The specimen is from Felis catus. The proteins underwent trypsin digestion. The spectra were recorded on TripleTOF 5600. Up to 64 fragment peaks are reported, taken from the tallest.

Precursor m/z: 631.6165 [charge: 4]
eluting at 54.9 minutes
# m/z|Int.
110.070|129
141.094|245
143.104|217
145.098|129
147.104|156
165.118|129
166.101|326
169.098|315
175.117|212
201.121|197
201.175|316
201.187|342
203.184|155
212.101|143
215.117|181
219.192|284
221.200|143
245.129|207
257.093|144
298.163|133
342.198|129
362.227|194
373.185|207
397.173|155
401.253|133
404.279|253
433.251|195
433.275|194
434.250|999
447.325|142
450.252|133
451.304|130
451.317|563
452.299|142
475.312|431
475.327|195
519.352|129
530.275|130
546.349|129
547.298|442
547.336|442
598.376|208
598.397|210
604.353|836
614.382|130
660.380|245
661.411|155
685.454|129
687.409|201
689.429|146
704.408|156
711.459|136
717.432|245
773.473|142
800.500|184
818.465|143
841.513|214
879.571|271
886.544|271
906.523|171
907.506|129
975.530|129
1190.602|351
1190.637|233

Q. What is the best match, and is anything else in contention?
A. [+304.2054]-ELGLTEQDIIDLPALFK[+304.2054] (high)

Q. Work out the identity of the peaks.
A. int(DII) = 342.198, b1 = 434.250, y1 = 451.317, a2 = 519.352, b2 = 547.336, y2 = 598.397, b3 = 604.353, y3 = 711.459, b4 = 717.432, y5 = 879.571, b8 = 1190.637

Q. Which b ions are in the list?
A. b1, b2, b3, b4 and b8.

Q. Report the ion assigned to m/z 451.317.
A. What appears at m/z 451.317 is y1, namely the last residue (K), charge 1+.

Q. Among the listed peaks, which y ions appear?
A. y1, y2, y3 and y5.

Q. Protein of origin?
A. Protein-arginine deiminase (PADI2, A0ABI8AK59), residues 558 to 574.